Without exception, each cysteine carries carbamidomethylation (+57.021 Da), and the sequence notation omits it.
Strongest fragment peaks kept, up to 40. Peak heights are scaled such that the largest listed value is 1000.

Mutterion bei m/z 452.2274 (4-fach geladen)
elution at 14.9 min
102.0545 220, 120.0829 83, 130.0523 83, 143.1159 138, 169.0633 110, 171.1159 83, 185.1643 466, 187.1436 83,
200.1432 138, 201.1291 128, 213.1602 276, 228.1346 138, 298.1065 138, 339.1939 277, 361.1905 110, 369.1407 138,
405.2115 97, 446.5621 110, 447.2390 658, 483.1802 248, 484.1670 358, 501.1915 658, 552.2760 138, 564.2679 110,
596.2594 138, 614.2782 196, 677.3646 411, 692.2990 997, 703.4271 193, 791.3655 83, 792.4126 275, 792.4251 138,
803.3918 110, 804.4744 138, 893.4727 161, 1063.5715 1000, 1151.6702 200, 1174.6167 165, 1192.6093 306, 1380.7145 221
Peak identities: 339.1939 -> y6++ | 792.4251 -> y7 | 893.4727 -> y8 | 447.2390 -> y8++ | 1063.5715 -> y10 | 1192.6093 -> y11 | 501.1915 -> b5 | 614.2782 -> b6 | 1174.6167 -> y11-H2O | 169.0633 -> b2-NH3 | 298.1065 -> b3-NH3 | 369.1407 -> b4-NH3 | 483.1802 -> b5-H2O | 484.1670 -> b5-NH3 | 596.2594 -> b6-H2O | 102.0545 -> immonium E
Call: QGEADIEGLTDTTTAKR
Confidence: fairly confident, 90%
Modifications: none
Elemental formula: C73H124N22O31
Calculated monoisotopic mass: 1804.8803 Da
Precursor mass error: +0.1 ppm
Matched intensity: 51%
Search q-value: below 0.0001
Precursor neutral mass: 1804.880 Da
Order taken from the database: Q1-D5, G8-L9, T12-R17

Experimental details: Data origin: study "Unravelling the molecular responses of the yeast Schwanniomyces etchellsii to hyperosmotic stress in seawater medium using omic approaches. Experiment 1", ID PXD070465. Conditions of this sample: organism: Schwanniomyces etchellsii; strain: CECT 11406; material: yeast cells. Proteolysis: trypsin. Spectrometer: TripleTOF 6600+.